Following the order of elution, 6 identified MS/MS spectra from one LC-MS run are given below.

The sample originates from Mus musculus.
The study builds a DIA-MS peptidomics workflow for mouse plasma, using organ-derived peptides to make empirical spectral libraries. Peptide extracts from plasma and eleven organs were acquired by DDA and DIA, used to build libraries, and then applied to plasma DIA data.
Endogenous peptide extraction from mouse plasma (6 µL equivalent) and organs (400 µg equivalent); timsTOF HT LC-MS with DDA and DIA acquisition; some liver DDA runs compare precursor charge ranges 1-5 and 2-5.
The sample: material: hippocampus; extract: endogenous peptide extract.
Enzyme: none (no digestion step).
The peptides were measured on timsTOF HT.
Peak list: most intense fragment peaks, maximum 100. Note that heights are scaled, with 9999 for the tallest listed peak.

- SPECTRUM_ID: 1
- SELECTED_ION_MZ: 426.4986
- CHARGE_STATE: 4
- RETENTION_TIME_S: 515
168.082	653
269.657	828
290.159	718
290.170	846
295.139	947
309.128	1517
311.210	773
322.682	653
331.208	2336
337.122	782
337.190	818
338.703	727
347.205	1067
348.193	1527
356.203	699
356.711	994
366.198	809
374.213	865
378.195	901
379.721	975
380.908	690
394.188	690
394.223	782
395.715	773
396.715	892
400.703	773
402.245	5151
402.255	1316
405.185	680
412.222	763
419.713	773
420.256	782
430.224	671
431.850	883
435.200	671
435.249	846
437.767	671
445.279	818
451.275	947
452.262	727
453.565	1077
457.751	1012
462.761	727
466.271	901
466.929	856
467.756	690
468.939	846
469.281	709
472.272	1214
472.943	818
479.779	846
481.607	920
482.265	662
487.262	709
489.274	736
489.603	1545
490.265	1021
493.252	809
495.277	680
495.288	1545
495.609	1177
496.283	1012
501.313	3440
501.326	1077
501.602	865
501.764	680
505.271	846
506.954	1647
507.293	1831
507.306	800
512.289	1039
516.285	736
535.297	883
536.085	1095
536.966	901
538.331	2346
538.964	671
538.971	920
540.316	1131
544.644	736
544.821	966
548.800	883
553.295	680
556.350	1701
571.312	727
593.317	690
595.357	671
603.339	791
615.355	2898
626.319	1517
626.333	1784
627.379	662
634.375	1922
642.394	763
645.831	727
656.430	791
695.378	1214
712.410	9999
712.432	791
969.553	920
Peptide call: ALNHGLKKEPNVARVG
Assignment confidence: confident, 99%
Bonds covered: 11 of 15
Protein match: Sphingomyelin phosphodiesterase (Smpd1, Q04519)
Fragment ions: [(712.410, "y7"), (402.245, "y4"), (501.313, "y5"), (615.355, "y6"), (331.208, "y3"), (634.375, "y12²⁺"), (507.293, "y14³⁺ isotope"), (506.954, "y14³⁺"), (348.193, "y7-NH3²⁺"), (309.128, "internal NHG"), (695.378, "y7-NH3"), (540.316, "y10-H2O²⁺"), (496.283, "b9²⁺"), (356.711, "y7²⁺"), (969.553, "y9"), (468.939, "y13³⁺"), (493.252, "b5"), (412.222, "y8-H2O²⁺"), (544.644, "y15³⁺"), (593.317, "b11-NH3²⁺")]

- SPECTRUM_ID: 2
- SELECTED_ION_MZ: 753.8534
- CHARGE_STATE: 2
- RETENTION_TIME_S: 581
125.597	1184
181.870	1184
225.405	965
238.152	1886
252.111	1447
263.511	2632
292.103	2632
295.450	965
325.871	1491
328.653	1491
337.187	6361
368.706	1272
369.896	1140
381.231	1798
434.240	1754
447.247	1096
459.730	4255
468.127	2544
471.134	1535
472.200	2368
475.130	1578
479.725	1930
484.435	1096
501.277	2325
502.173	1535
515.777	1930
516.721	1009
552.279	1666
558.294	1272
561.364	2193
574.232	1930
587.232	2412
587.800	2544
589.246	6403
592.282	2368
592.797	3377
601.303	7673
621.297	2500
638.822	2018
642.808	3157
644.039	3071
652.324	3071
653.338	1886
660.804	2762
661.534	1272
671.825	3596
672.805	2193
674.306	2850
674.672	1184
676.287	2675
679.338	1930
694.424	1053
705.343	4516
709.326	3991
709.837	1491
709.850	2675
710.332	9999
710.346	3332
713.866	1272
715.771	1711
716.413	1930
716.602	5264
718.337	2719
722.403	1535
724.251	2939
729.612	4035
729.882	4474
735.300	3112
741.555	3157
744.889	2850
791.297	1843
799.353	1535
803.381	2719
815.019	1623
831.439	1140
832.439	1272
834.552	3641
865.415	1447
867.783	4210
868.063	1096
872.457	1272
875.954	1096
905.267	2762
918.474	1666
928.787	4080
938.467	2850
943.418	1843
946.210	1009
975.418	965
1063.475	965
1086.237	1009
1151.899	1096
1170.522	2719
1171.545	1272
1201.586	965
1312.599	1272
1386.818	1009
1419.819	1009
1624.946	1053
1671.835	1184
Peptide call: PPAAPGPKDSPGETDA
Assignment confidence: confident, 99%
Bonds covered: 10 of 15
Protein match: Glutaminase kidney isoform, mitochondrial (Gls, D3Z7P3)
Fragment ions: [(601.303, "b13²⁺"), (589.246, "y6"), (337.187, "b4"), (705.343, "y15²⁺"), (459.730, "b10²⁺"), (709.326, "b15²⁺"), (642.808, "b14-H2O²⁺"), (1170.522, "y12"), (676.287, "y7"), (621.297, "y13²⁺"), (592.282, "b13-H2O²⁺"), (716.413, "b8"), (238.152, "a3"), (791.297, "y8"), (434.240, "b5"), (918.474, "b10"), (1312.599, "y14"), (831.439, "b9"), (1201.586, "b13")]

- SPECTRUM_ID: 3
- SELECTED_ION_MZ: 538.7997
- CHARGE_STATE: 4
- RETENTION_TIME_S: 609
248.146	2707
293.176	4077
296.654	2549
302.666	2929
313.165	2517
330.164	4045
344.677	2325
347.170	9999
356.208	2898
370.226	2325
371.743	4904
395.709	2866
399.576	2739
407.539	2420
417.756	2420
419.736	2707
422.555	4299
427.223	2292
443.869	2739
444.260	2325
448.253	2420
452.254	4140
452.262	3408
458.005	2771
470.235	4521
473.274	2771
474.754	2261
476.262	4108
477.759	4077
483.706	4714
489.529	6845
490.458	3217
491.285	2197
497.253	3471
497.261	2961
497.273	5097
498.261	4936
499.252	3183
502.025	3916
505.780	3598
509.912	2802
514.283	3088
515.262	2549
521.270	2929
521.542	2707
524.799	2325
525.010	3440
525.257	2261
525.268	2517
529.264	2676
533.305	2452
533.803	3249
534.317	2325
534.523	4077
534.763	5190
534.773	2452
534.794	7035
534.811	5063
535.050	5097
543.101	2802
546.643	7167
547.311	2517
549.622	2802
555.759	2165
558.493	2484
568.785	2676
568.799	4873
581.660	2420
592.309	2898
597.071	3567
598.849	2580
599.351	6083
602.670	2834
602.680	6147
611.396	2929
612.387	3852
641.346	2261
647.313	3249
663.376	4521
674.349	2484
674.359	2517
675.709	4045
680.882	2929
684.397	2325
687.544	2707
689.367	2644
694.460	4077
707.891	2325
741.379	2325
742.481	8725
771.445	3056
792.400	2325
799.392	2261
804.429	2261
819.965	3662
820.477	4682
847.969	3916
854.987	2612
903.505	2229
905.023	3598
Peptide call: QAFPAPKSEPTQQPEKKKI
Assignment confidence: probable, 90%
Bonds covered: 7 of 18
Protein match: Atlastin-1 (Atl1, Q8BH66)
Fragment ions: [(347.170, "b3"), (742.481, "y6"), (546.643, "y14³⁺"), (602.680, "y16³⁺"), (371.743, "y6²⁺"), (470.235, "b9-NH3²⁺"), (663.376, "y11²⁺"), (452.254, "y16⁴⁺"), (497.253, "b5-H2O"), (399.576, "y10³⁺"), (568.785, "b11-H2O²⁺"), (854.987, "y15²⁺"), (598.849, "y10²⁺"), (515.262, "b5"), (674.359, "b18³⁺"), (903.505, "y16²⁺"), (491.285, "y8-NH3²⁺")]

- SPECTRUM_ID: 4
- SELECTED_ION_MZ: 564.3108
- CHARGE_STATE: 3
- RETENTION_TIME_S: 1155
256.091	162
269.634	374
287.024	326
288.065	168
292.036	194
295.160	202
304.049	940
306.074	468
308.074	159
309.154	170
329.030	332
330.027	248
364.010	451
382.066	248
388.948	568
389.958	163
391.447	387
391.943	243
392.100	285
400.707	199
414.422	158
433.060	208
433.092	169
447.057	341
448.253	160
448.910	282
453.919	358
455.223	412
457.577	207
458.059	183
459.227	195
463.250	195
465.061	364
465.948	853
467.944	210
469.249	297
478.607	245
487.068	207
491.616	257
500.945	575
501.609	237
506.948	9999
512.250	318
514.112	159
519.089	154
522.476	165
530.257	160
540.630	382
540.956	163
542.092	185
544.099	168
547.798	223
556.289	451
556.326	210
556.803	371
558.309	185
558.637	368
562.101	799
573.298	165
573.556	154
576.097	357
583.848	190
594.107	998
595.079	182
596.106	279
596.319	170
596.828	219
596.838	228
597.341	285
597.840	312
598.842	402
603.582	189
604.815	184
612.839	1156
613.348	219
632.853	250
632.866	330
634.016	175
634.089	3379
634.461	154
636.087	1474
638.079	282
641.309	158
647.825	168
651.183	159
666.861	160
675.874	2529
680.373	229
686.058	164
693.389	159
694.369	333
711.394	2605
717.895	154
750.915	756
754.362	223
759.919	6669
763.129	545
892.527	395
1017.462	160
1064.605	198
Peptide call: ATPASAQTAAKREIYL
Assignment confidence: confident, 99%
Bonds covered: 8 of 15
Protein match: Protocadherin 1 (Pcdh1, F7BJK1)
Fragment ions: [(506.948, "y14³⁺"), (759.919, "y14²⁺"), (711.394, "y13²⁺"), (675.874, "y12²⁺"), (750.915, "y14-H2O²⁺"), (455.223, "internal PASAQ"), (892.527, "y7"), (540.630, "y15³⁺"), (558.637, "prec-NH3³⁺"), (597.840, "y10²⁺ 2nd isotope"), (597.341, "y10²⁺ isotope"), (596.838, "y10²⁺"), (1064.605, "y9"), (558.309, "prec-H2O³⁺"), (666.861, "y12-H2O²⁺"), (693.389, "y5")]

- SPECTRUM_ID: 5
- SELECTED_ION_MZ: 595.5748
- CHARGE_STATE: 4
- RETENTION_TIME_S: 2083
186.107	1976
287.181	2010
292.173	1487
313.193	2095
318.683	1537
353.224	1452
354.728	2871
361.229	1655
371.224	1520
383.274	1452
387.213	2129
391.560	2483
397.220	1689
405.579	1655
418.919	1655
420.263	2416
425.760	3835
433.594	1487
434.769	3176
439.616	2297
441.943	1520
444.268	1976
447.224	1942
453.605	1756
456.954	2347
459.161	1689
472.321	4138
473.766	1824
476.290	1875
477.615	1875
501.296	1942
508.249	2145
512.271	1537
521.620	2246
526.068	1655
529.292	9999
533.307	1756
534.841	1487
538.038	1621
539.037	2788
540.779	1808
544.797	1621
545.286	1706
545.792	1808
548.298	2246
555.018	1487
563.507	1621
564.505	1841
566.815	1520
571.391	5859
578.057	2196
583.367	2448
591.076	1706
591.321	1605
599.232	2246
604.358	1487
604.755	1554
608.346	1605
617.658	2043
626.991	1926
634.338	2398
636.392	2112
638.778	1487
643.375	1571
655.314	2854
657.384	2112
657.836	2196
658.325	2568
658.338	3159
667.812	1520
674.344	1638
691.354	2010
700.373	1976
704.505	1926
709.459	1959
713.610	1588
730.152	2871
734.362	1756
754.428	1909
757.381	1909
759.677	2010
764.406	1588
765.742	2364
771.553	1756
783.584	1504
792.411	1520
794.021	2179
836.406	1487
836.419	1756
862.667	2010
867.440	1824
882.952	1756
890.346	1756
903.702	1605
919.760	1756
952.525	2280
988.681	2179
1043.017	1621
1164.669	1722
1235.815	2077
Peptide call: PRQFPKLNMSDLDEHVRLLA
Assignment confidence: probable, 90%
Bonds covered: 8 of 19
Protein match: AMP deaminase 3 (Ampd3, O08739)
Fragment ions: [(529.292, "b4"), (571.391, "y5"), (472.321, "y4"), (658.338, "b11²⁺ isotope"), (354.728, "y6²⁺"), (634.338, "y11²⁺"), (952.525, "y8"), (548.298, "b9-NH3²⁺"), (657.836, "b11²⁺"), (617.658, "y16³⁺"), (691.354, "y12-NH3²⁺"), (754.428, "b6"), (533.307, "y9²⁺"), (591.076, "prec-H2O⁴⁺"), (591.321, "prec-NH3⁴⁺"), (512.271, "b4-NH3"), (836.406, "b14²⁺"), (383.274, "internal RLL")]

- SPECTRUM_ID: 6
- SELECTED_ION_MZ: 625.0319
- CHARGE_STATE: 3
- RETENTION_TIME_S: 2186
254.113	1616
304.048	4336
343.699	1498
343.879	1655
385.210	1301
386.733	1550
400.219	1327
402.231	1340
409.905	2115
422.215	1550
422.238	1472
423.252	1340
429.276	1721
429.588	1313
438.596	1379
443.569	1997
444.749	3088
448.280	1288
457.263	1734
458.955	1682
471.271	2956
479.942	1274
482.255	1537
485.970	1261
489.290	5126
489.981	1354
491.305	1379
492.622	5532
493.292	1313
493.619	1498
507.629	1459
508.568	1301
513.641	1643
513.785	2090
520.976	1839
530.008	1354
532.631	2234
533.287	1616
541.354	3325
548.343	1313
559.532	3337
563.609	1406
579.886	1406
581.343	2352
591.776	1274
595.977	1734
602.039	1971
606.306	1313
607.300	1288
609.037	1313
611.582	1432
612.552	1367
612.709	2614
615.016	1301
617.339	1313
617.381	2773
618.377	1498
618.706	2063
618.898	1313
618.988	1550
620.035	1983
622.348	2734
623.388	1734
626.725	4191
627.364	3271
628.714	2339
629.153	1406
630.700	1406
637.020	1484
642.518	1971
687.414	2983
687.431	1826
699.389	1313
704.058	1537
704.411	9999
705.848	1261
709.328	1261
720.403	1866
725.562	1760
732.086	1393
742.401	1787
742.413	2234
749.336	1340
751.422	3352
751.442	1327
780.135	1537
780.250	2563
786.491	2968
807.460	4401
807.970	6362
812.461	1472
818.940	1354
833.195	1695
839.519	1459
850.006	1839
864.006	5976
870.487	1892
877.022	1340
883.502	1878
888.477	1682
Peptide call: LLRAYSPSAQVKWLLQ
Assignment confidence: probable, 90%
Bonds covered: 7 of 15
Protein match: Ras and Rab interactor 1 (Rin1, Q921Q7)
Fragment ions: [(704.411, "b6"), (864.006, "b15²⁺"), (807.460, "b14²⁺"), (444.749, "b8²⁺"), (687.414, "y5"), (786.491, "y6"), (471.271, "b9-H2O²⁺"), (617.381, "b5"), (870.487, "b8-H2O"), (742.401, "b13-NH3²⁺"), (888.477, "b8"), (343.699, "b6-H2O²⁺"), (493.292, "y8²⁺")]